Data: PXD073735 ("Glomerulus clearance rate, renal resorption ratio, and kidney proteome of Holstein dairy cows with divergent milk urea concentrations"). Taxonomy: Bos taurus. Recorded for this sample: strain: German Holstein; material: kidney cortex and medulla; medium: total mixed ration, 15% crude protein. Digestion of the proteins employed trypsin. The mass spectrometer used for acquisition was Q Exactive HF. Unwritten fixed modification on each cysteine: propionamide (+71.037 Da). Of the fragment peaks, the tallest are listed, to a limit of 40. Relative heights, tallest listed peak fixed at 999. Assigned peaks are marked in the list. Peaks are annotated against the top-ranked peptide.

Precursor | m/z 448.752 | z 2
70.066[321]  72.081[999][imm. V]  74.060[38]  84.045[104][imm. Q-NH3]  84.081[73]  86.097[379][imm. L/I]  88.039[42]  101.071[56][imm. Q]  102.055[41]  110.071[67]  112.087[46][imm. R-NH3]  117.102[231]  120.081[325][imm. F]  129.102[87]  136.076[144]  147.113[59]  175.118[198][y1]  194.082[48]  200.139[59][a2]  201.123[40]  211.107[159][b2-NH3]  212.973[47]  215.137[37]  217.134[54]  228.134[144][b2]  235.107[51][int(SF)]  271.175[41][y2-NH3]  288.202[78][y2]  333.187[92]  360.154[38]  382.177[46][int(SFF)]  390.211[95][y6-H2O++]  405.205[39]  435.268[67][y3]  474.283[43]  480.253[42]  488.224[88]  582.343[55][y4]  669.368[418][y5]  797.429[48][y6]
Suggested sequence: VQSFFLR, 99%
Modified residues: none
Formula: C43H65N11O10
Theoretical neutral mass: 895.4916 Da
Share of listed intensity explained: 67%
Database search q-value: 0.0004
Protein match: Phosphatidylinositol 4-phosphate 3-kinase C2 domain-containing subunit alpha (PIK3C2A, E1BE68)
Position in protein: 1084-1090
Measured neutral mass: 895.489 Da
Residues the ladder does not order: none